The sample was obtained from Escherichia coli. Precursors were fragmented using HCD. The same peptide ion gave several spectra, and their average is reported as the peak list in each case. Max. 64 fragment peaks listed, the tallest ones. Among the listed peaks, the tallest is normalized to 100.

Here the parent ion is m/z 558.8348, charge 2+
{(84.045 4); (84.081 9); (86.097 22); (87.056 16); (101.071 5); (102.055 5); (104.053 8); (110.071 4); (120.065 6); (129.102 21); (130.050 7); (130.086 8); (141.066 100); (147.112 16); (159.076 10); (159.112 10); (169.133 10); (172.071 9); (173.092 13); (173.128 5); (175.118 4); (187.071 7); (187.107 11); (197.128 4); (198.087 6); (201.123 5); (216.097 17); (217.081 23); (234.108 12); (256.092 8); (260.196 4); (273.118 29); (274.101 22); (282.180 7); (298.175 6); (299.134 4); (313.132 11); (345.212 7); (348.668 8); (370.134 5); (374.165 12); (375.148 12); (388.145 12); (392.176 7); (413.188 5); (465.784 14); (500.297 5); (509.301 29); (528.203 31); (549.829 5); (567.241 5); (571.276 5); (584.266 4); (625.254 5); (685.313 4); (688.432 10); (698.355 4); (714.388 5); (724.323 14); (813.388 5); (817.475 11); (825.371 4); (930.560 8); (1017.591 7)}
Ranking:
1. VSLEK(cam)DKIK [tentative]
2. VSLEKDK(cam)IK [doubtful]
3. VSLEKD(cam)KIK [doubtful]
Taxon: Escherichia coli
Fragment assignments (top candidate):
m/z 147.112: y1
m/z 260.196: y2
m/z 688.432: y5
m/z 817.475: y6
m/z 930.560: y7
m/z 465.784: y7^2
m/z 1017.591: y8
m/z 509.301: y8^2
m/z 187.107: b2
m/z 129.102: y1-H2O
m/z 130.086: y1-NH3
m/z 500.297: y8-H2O^2
m/z 282.180: b3-H2O
m/z 159.112: a2
m/z 549.829: parent-H2O^2
m/z 84.045: immonium E-H2O
m/z 84.081: immonium K-NH3
m/z 86.097: immonium L/I
m/z 102.055: immonium E